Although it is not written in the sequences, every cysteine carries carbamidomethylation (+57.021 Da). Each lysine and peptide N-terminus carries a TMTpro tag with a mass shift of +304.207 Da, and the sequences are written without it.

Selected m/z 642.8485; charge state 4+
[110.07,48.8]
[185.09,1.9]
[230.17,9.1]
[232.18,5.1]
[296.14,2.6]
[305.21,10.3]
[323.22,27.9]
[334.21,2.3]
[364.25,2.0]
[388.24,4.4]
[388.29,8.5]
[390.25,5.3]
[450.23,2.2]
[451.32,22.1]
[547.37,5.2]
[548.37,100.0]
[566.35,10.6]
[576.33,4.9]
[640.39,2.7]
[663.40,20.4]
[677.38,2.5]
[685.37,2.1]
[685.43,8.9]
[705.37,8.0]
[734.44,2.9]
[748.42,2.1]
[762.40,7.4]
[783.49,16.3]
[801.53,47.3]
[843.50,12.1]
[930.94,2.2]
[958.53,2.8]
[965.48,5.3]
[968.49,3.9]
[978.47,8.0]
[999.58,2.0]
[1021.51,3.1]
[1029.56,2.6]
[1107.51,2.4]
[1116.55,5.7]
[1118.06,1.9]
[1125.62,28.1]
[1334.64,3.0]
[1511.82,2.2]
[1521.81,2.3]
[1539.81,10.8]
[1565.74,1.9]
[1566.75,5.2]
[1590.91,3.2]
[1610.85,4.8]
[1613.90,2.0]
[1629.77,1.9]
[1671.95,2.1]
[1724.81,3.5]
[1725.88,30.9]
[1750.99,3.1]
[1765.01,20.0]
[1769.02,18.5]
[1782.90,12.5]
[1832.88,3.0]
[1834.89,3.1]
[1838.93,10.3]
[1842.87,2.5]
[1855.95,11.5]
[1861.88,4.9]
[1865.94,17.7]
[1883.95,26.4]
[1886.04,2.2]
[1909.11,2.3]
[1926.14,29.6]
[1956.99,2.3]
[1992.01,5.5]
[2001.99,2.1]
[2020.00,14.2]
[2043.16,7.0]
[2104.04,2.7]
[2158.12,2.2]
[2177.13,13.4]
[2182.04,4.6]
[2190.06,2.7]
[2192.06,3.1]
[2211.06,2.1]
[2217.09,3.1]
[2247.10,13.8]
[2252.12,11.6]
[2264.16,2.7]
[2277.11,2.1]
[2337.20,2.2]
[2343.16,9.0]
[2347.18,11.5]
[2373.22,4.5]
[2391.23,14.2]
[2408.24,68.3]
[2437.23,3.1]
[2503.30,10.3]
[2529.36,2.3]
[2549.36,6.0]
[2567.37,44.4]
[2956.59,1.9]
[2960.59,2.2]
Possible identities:
  SPSEGTDEKAN(deam)GTHPK, 99%
Share of listed intensity explained: 39%
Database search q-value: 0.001
Protein: Pleckstrin and Sec7 domain containing 3 (Psd3, A0A8I5Y8H6)
Location: 996-1011
Stretches of unproven order: P2-S3, T6-D7
Assigned peaks: immonium H (110.07); int. GTH (296.14); cleaved tag (305.21); a(1) (364.25); y(1) (451.32); y(2) (548.37); b(3) (576.33); a(4) (677.38); y(3) (685.43); b(4) (705.37); int. DEKA (748.42); b(5) (762.40); y(5) (843.50); y(6) (958.53); b(7) (978.47); y(7) (1029.56); b(8) (1107.51); a(9) (1511.82); b(9)-H2O (1521.81); b(9) (1539.81); y(9) (1590.91); b(10) (1610.85); b(11) (1725.88); b(12) (1782.90); a(13) (1855.95); b(13)-H2O (1865.94); b(13) (1883.95); y(15) (2177.13)

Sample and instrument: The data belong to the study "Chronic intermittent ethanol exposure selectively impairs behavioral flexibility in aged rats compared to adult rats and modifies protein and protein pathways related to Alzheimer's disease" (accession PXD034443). The sample is from Rattus norvegicus. Recorded for this sample: material: hippocampus; time: aged (70 weeks old at start); tmt mix: ethanol gavage and water gavage rats; fraction: 18. The digestion used trypsin. Instrument | Q Exactive HF.